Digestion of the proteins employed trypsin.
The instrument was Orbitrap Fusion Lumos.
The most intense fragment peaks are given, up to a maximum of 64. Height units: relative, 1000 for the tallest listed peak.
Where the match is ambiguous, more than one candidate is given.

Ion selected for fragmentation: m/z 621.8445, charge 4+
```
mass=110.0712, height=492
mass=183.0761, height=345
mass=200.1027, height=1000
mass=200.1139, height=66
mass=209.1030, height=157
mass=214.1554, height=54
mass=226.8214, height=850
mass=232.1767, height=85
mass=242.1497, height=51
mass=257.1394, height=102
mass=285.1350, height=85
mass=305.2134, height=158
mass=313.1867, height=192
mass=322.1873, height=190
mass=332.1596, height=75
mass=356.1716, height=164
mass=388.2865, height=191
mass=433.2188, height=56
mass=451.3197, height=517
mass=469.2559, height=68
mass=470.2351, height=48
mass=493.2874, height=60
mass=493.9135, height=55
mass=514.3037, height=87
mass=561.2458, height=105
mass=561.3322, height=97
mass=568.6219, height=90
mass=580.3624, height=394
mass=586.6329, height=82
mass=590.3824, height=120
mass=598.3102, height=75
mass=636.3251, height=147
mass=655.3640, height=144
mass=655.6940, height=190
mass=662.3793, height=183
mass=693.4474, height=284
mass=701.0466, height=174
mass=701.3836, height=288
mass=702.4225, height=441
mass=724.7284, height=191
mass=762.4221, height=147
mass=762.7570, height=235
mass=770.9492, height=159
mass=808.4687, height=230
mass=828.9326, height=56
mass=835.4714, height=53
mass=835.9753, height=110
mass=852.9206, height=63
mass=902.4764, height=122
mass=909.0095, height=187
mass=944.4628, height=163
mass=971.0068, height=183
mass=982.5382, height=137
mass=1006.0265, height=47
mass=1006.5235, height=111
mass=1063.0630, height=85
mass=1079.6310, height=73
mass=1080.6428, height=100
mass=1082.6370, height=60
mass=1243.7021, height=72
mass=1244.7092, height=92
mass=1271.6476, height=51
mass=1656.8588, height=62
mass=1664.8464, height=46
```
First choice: AQIAHFFEHYK(+304.21)DLEK(+304.21)
ID confidence: almost certain, 99%
PTMs: a TMTpro tag on K11 and a TMTpro tag on K15
Chemical formula: C104[13C]14H176N24[15N]4O30
Error: +1.2 ppm
Share of listed intensity explained: 67%
Cleavages seen: 12 of 14
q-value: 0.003
Precursor neutral mass: 2483.349 Da
Residues the ladder does not order: A1-Q2, Y10-K11
Annotation:
  451.3197 y1
  580.3624 y2
  693.4474 y3
  808.4687 y4
  702.4225 y6^2+
  770.9492 y7^2+
  514.3037 y7^3+
  835.4714 y8^2+
  909.0095 y9^2+
  982.5382 y10^2+
  655.3640 y10^3+
  701.0466 y11^3+
  724.7284 y12^3+
  762.4221 y13^3+
  200.1027 b2
  313.1867 b3
  944.4628 b8
  183.0761 b2-17
  209.1030 internal AH
  214.1554 internal QI-28
  242.1497 internal QI
  257.1394 internal HF-28
  285.1350 internal HF
  322.1873 internal IAH
  356.1716 internal AHF
  469.2559 internal IAHF
  561.2458 internal HFFE
  110.0712 immonium H
  305.2134 intact tag
  655.6940 y10^3+ 13C
  701.3836 y11^3+ 13C
  762.7570 y13^3+ 13C